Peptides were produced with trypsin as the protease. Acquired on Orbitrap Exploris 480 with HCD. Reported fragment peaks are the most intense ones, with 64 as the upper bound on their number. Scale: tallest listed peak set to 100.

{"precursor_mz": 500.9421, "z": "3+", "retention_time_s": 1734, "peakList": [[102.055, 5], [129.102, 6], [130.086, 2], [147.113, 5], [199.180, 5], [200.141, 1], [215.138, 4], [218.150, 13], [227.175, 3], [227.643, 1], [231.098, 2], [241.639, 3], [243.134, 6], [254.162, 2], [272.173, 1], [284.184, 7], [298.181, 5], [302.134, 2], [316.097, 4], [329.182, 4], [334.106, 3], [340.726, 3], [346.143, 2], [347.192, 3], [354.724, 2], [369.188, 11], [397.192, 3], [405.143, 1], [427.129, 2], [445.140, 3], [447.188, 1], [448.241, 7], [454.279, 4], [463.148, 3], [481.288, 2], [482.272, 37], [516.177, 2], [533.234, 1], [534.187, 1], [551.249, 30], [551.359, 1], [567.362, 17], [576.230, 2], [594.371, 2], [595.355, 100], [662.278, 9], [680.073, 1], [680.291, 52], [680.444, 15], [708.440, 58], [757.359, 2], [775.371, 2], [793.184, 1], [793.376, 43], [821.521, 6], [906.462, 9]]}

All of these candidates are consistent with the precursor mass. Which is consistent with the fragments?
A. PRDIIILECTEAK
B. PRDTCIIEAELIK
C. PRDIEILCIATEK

Candidate A.

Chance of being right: 99%
Marked peaks: 102.055 is imm(E) | 129.102 is y1-18 | 130.086 is y1-17 | 147.113 is y1 | 199.180 is II-28 internal | 200.141 is y2-18 | 215.138 is LE-28 internal | 218.150 is y2 | 227.175 is II internal | 231.098 is TE internal | 241.639 is b4^2 | 243.134 is LE internal | 254.162 is b2 | 298.181 is b5^2 | 302.134 is TEA internal | 316.097 is ECT-18 internal | 329.182 is y3-18 | 334.106 is ECT internal | 346.143 is LEC internal | 347.192 is y3 | 354.724 is b6^2 | 369.188 is b3 | 397.192 is y7^2 | 405.143 is CTEA internal | 447.188 is LECT internal | 448.241 is y4 | 454.279 is a4 | 463.148 is ECTE internal | 482.272 is b4 | 533.234 is y5-18 | 551.249 is y5 | 567.362 is a5 | 595.355 is b5 | 662.278 is y6-18 | 680.291 is y6 | 680.444 is a6 | 708.440 is b6 | 775.371 is y7-18 | 793.376 is y7 | 821.521 is b7 | 906.462 is y8